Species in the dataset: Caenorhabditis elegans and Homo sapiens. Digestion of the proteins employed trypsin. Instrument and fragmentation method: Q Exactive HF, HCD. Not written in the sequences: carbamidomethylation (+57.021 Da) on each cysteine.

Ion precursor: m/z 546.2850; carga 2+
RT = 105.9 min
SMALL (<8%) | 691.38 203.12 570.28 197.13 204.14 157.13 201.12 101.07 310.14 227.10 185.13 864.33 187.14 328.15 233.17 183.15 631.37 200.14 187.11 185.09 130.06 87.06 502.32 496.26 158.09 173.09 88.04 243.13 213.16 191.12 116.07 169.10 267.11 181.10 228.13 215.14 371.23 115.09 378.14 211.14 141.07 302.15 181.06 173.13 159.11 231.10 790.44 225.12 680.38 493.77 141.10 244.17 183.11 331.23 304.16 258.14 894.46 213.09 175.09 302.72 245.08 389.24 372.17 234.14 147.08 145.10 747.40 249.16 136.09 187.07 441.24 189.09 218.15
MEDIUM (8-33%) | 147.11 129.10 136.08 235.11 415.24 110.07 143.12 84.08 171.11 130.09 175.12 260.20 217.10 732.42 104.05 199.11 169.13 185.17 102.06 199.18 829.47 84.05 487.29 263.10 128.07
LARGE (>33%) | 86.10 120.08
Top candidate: FDPTEIELK
Confidence: 0.99
PTMs: none
Chemical formula: C50H78N10O17
Explained intensity: 49%
Bonds covered: 7 of 8
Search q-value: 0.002
Source protein: ATP-dependent DNA helicase (CELE_Y69H2.7, K8F7X9)
Residues: 404-412
Organism: Caenorhabditis elegans
Residues whose order the peaks leave open: F1-D2
Peak assignments: 84.05 E-H2O immonium; 84.08 K-NH3 immonium; 86.10 L/I immonium; 88.04 D immonium; 102.06 E immonium; 120.08 F immonium; 129.10 y1-H2O; 130.09 y1-NH3; 147.11 y1; 235.11 a2; 260.20 y2; 263.10 b2; 310.14 int PTE-H2O; 328.15 int PTE; 371.23 y3-H2O; 372.17 int EIE; 389.24 y3; 415.24 y7²⁺; 441.24 int PTEI; 502.32 y4; 570.28 int PTEIE; 631.37 y5; 732.42 y6; 829.47 y7